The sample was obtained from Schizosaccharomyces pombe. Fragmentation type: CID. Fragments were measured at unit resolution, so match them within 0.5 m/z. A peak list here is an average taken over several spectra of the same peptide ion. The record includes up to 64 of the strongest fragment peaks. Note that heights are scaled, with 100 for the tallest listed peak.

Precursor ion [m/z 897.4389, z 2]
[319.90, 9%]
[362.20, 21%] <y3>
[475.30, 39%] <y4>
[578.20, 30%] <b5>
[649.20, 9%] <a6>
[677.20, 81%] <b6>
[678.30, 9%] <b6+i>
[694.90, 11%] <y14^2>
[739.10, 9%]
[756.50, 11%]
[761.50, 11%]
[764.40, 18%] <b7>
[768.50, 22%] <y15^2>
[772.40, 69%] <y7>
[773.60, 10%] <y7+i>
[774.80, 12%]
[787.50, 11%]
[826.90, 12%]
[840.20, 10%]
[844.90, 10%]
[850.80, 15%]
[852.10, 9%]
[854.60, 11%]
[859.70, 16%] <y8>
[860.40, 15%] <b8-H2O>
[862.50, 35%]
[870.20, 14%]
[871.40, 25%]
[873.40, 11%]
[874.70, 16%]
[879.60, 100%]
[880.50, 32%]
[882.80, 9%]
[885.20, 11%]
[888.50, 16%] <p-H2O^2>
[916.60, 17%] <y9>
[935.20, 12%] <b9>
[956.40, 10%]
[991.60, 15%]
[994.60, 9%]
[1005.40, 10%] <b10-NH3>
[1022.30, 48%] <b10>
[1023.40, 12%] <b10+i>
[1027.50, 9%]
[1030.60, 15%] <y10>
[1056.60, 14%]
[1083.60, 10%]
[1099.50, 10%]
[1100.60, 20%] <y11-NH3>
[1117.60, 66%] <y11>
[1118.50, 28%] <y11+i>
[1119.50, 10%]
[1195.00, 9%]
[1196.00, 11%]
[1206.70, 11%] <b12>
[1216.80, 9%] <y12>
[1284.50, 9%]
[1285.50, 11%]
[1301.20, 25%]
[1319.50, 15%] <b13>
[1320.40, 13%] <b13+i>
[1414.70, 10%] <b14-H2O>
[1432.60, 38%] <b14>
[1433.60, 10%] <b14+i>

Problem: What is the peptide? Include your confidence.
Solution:
* E[Glu->pyro-Glu]FFGDVSNGSPSIITNK - 0.99

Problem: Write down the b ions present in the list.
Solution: b5, b6, b7, b9, b10, b12, b13 and b14.

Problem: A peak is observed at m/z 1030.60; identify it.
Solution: The ion at m/z 1030.60 is y10, corresponding to the last 10 residues (NGSPSIITNK), charge 1+.

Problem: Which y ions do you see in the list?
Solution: y3, y4, y7, y8, y9, y10, y11, y12, y14 and y15.